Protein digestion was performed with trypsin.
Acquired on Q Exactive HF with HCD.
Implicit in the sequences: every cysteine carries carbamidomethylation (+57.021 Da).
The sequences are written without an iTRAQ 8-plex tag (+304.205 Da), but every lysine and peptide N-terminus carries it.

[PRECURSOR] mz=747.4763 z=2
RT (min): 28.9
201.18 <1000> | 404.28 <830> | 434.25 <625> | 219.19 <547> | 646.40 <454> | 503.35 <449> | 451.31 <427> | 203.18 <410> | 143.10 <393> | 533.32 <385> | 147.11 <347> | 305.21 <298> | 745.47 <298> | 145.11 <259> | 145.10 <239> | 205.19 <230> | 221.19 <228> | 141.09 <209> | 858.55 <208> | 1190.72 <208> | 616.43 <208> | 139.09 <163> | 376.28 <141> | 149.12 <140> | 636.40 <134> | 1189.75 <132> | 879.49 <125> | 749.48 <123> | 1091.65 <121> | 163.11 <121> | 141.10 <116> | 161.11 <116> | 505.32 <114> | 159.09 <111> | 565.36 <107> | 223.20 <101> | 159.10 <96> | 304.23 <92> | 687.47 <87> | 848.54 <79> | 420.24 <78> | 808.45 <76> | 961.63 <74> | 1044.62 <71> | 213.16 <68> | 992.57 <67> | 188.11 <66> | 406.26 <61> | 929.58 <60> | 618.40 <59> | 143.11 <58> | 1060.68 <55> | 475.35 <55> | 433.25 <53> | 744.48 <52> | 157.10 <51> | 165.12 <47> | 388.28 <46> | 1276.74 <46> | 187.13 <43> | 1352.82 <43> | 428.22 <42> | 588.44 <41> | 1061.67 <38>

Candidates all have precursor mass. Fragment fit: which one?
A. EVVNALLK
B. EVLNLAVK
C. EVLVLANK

The answer is C, EVLVLANK. In terms of matched b and y ions, the counts are 5 for A, 7 for B and 13 for C.

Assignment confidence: near certain, 99%
Fragment matches: b1 = 434.25; b3 = 646.40; y1 = 451.31; b2 = 533.32; whole tag = 305.21; b4 = 745.47; b5 = 858.55; y3 = 636.40; y4 = 749.48; a2 = 505.32; y2 = 565.36; y5 = 848.54; y6 = 961.63; a1 = 406.26; b6 = 929.58; a3 = 618.40; y7 = 1060.68